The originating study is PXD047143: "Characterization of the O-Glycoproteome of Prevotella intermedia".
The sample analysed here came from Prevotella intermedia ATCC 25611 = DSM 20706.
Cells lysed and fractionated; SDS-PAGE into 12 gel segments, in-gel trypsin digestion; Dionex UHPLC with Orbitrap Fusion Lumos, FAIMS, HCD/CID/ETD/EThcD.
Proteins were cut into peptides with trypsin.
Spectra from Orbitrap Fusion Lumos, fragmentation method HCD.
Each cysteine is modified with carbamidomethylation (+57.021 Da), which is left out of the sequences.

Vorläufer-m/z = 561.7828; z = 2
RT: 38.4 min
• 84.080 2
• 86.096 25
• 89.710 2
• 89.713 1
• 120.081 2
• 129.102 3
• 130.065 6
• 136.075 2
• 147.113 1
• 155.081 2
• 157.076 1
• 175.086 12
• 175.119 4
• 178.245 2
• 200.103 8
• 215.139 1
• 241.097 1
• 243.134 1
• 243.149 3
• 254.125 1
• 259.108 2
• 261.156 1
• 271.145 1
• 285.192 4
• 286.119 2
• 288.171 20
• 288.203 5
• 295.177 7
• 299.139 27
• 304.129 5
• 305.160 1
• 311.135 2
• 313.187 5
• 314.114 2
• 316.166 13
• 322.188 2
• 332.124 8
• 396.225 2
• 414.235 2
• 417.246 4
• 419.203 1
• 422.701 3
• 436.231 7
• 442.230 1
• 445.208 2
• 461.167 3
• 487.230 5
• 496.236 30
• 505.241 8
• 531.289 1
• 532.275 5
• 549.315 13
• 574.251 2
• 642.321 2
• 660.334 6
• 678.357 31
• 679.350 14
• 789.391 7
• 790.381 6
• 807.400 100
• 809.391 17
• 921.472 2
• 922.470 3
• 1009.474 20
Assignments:
322.19  y2
436.23  y3
549.32  y4
678.36  y5
807.40  y6
1009.47  y7
505.24  y7(2+)
316.17  b2
445.21  b3
574.25  b4
305.16  y2-NH3
419.20  y3-NH3
789.39  y6-H2O
790.38  y6-NH3
496.24  y7-H2O(2+)
288.17  a2
215.14  int. EL-CO
243.13  int. EL
304.13  int. W(ox)E-CO
314.11  int. W(ox)E-H2O
332.12  int. W(ox)E
461.17  int. W(ox)EE
86.10  imm L/I
120.08  imm F
Suggested sequence: IW(ox)EELNRF (good, 90%)
Modified residues: oxidation on W2 | Error: +0.4 ppm | Bonds covered: 6 of 7 | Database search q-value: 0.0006 | Neutral mass: 1121.551 Da | Residues whose order the peaks leave open: R7-F8